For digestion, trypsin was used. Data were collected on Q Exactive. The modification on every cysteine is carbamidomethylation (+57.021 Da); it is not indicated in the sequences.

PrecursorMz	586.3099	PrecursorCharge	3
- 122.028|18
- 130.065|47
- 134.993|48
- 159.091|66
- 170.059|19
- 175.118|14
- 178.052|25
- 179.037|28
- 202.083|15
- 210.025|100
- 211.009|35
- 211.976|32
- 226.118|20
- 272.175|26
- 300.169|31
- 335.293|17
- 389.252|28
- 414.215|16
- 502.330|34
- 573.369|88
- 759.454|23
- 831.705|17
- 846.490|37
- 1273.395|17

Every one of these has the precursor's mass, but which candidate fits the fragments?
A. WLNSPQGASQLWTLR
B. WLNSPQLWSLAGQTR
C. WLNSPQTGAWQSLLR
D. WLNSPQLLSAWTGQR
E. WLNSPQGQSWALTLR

Select E (WLNSPQGQSWALTLR).

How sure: 99%
Peaks accounted for:
  159.091 immonium W
  175.118 y1
  202.083 internal NS
  226.118 internal PQ
  272.175 a2
  300.169 b2
  389.252 y3
  414.215 b3
  502.330 y4
  573.369 y5
  759.454 y6
  846.490 y7